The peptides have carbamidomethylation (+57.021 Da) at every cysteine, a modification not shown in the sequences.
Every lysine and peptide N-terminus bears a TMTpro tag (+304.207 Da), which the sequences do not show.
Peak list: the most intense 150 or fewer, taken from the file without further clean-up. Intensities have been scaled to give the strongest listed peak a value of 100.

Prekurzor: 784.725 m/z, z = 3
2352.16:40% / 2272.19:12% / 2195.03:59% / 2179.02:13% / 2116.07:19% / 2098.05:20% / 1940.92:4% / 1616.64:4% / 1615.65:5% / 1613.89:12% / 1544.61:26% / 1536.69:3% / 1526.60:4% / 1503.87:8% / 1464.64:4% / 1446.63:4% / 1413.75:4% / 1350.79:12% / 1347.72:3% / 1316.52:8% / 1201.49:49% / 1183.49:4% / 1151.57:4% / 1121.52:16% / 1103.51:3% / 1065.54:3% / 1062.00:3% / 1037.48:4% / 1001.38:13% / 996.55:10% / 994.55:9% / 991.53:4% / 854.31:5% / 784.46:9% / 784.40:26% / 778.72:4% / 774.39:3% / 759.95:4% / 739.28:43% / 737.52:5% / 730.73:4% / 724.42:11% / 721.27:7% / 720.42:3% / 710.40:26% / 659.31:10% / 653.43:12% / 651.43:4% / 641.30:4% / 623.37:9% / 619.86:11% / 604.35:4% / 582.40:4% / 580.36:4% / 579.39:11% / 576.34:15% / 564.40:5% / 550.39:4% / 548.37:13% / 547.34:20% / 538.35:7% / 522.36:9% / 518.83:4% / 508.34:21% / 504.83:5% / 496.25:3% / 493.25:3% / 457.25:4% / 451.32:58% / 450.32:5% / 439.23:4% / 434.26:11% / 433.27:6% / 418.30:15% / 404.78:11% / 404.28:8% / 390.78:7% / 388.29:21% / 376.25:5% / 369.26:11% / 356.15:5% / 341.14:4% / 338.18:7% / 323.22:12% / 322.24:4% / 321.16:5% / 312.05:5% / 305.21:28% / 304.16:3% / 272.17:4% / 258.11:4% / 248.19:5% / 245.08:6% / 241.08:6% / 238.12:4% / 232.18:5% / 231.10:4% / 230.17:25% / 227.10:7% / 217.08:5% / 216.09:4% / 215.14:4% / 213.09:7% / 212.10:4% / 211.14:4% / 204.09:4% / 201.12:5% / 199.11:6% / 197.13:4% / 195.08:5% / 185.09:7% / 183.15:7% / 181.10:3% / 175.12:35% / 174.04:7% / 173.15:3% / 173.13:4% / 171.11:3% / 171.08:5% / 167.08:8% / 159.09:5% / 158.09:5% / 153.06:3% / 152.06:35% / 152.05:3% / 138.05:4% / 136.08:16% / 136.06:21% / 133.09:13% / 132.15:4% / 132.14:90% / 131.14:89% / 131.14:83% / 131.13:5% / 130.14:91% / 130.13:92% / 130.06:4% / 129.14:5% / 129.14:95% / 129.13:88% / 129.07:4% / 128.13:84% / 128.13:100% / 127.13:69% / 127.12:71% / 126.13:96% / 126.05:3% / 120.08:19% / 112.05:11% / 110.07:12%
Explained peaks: 175.12: y(1)+ +R, 338.18: y(2)+ +Y, 439.23: y(3)+ +T, 496.25: y(4)+ +G, 739.28: y(5)+ +Y(ph), 854.31: y(6)+ +D, 1001.38: y(7)+ +F, 1201.49: y(9)+ +SL, 1316.52: y(10)+ +D, 1544.61: y(12)+ +PM, 1615.65: y(13)+ +A, 737.52: b(1)+ +K, 369.26: b(1)++, 404.78: b(2)++ +A, 518.83: b(4)++ +PM, 576.34: b(5)++ +D, 619.86: b(6)++ +S, 1613.89: b(9)+ +LFD, 158.09: y(1)-NH3+, 321.16: y(2)-NH3+, 721.27: y(5)-H2O+, 1183.49: y(9)-H2O+, 1526.60: y(12)-H2O+, 778.72: prec-H2O+++, 2352.16: prec+, 120.08: imm(F), 136.08: imm(Y), 305.21: whole tag, 126.13: reporter ion, 127.12: reporter ion, 127.13: reporter ion, 128.13: reporter ion, 128.13: reporter ion, 129.13: reporter ion, 129.14: reporter ion, 129.14: reporter ion, 130.13: reporter ion, 130.14: reporter ion, 131.13: reporter ion, 131.14: reporter ion, 131.14: reporter ion, 132.14: reporter ion, 132.15: reporter ion
First choice: KAPMDSLFDY(ph)GTYR, probability 99%
Modified residues: phosphorylation on Y10
Formula: C91[13C]14H161N20[15N]4O32PS
Monoisotopic mass: 2351.1518 Da
Intensity explained: 61%
Source protein: Transient receptor potential cation channel subfamily V member 4 (Trpv4, Q9EPK8)
Protein's organism: Mus musculus
Precursor neutral mass: 2351.153 Da

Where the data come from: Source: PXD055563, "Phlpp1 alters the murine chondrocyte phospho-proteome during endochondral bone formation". The biological source of the sample is Mus musculus. Sample details: material: chondrocytes; extract: phosphopeptide enriched (Fe-NTA); fraction: 06. The sample was digested using trypsin. Tandem mass spectra were obtained on Orbitrap Fusion Lumos.